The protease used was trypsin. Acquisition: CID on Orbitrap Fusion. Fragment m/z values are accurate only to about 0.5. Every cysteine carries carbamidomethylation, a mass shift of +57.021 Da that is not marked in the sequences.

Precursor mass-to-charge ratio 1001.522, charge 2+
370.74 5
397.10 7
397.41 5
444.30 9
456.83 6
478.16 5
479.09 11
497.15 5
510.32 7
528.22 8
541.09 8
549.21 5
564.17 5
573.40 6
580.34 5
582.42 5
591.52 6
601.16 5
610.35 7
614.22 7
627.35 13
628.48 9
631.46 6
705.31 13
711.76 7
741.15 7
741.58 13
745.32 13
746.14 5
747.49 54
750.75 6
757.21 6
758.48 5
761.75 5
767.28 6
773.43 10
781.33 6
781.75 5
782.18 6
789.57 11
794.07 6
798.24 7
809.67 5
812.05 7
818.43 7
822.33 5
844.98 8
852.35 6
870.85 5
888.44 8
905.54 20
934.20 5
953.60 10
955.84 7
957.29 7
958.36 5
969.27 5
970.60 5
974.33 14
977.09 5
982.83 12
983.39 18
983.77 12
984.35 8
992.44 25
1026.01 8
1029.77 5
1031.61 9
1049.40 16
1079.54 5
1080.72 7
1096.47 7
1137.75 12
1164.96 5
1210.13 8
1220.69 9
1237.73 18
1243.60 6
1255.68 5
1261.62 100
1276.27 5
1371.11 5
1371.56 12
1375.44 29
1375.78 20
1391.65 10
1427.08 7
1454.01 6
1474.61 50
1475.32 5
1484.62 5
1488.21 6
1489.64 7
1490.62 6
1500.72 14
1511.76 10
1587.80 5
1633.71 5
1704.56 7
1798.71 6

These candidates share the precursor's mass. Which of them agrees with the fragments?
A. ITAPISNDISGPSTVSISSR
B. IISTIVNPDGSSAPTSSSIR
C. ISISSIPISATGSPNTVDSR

Choice B (IISTIVNPDGSSAPTSSSIR). Series b and y, matched ions: 3 for A, 23 for B and 3 for C.

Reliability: 0.99
Fragment matches: 397.41 (b4-H2O); 444.30 (y4-H2O); 510.32 (b5-H2O); 528.22 (b5); 549.21 (y5); 627.35 (b6); 631.46 (y13(2+)); 741.58 (b7); 747.49 (y7); 818.43 (y8); 844.98 (y17(2+)); 905.54 (y9); 953.60 (b9); 1031.61 (y11-H2O); 1049.40 (y11); 1079.54 (b11-H2O); 1080.72 (b11-NH3); 1237.73 (b13-H2O); 1243.60 (y13-H2O); 1255.68 (b13); 1261.62 (y13); 1375.44 (y14); 1474.61 (y15); 1587.80 (y16)